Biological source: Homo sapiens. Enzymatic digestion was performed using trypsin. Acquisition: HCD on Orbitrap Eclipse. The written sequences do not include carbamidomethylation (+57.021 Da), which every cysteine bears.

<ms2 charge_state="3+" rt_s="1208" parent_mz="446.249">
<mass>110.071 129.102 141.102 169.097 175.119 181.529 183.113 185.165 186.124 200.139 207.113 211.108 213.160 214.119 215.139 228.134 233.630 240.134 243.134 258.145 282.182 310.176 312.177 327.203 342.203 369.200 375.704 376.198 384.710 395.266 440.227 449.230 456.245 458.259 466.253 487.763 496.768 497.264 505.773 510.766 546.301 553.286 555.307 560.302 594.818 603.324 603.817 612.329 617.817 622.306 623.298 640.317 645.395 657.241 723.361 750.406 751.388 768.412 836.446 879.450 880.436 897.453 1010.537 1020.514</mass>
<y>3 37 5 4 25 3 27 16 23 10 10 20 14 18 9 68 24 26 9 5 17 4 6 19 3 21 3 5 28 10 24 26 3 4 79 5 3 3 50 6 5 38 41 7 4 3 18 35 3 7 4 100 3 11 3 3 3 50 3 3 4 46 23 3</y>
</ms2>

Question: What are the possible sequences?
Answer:
#1 LNVLEKSSPGHR (99%)

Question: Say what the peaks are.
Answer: y1 at 175.12, y2 at 312.18, y3 at 369.20, y4 at 466.25, y4²⁺ at 233.63, y5 at 553.29, y6 at 640.32, y7 at 768.41, y7²⁺ at 384.71, y8 at 897.45, y8²⁺ at 449.23, y9 at 1010.54, y9²⁺ at 505.77, y10²⁺ at 555.31, y11²⁺ at 612.33, b2 at 228.13, b3 at 327.20, y6-H2O at 622.31, y7-H2O at 750.41, y7-NH3 at 751.39, y7-H2O²⁺ at 375.70, y7-NH3²⁺ at 376.20, y8-H2O at 879.45, y8-NH3 at 880.44, y8-H2O²⁺ at 440.23, y9-H2O²⁺ at 496.77, y9-NH3²⁺ at 497.26, y10-H2O²⁺ at 546.30, y11-H2O²⁺ at 603.32, y11-NH3²⁺ at 603.82, b2-NH3 at 211.11, b3-NH3 at 310.18, a2 at 200.14, internal VL-CO at 185.17, internal NV-CO at 186.12, internal VL at 213.16, internal NV at 214.12, internal LE-CO at 215.14, internal EK-H2O at 240.13, internal LE at 243.13, internal EK at 258.15, internal VLE at 342.20, internal NVLE at 456.25, internal LEKS at 458.26, immonium H at 110.07

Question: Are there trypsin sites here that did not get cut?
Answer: Yes, 1; the enzyme did not cut after K6.

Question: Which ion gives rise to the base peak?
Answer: Ion: y6. m/z: 640.317. Corresponds to the last 6 residues (SSPGHR), charge 1+.